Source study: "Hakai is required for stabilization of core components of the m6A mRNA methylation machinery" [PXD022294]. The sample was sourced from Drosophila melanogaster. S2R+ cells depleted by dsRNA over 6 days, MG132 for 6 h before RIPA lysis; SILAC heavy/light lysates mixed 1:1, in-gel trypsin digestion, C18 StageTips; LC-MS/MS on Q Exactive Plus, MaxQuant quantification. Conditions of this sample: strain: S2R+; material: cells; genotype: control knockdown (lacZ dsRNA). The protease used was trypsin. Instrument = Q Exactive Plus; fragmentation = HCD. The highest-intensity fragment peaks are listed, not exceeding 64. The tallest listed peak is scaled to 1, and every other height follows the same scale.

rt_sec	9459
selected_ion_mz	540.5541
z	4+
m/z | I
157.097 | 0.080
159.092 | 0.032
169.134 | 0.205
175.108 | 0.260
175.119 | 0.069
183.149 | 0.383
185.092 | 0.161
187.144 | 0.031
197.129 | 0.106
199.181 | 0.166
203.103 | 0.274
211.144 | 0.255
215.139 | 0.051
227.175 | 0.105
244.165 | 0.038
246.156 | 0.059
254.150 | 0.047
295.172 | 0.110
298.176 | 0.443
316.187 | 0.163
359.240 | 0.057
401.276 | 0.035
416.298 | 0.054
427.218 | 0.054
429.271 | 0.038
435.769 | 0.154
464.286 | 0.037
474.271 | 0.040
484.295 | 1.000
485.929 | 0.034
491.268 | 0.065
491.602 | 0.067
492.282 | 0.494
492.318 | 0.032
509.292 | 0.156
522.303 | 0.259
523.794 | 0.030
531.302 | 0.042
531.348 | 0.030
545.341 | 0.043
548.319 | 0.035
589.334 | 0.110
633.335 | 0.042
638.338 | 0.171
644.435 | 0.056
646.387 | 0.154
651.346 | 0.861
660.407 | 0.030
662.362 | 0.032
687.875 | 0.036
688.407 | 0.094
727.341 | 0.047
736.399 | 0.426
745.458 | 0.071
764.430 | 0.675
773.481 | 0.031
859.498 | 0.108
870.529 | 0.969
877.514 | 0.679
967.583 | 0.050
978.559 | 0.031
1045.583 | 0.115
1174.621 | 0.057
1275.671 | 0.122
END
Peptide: KLSYPVPVTEWNVTELRK
Posterior probability: 99%
Close rivals: none close
Modifications: none; Chemical formula: C100H159N25O28; Calculated monoisotopic mass: 2158.1786 Da; Error: +4.0 ppm; Explained intensity: 28%; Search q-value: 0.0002; Source protein: DNA-directed RNA polymerase I subunit RPA1 (RpI1, P91875); Location: 447-464; Protein's organism: Drosophila melanogaster; Neutral mass: 2158.187 Da
Fragment assignments: 159.092 imm. W | 295.172 b5++ | 298.176 int. PVT | 416.298 y3 | 427.218 int. PVTE | 464.286 a4 | 474.271 b4-H2O | 491.268 y12+++ | 491.602 y12+++ 13C | 492.282 b4 | 545.341 y4 | 589.334 b5 | 638.338 y10++ | 646.387 y5 | 660.407 a6 | 687.875 y11++ | 688.407 b6 | 727.341 int. PVTEWN | 736.399 y12++ | 745.458 y6 | 859.498 y7 | 1045.583 y8 | 1174.621 y9 | 1275.671 y10
Likely also present: TTLIEYLAR (2+, m/z 540.31): 175.119 y1 | 203.103 b2 | 246.156 y2 | 316.187 b3 | 359.240 y3 | 429.271 b4 | 522.303 y4 | 651.346 y5 | 764.430 y6 | 877.514 y7 | 978.559 y8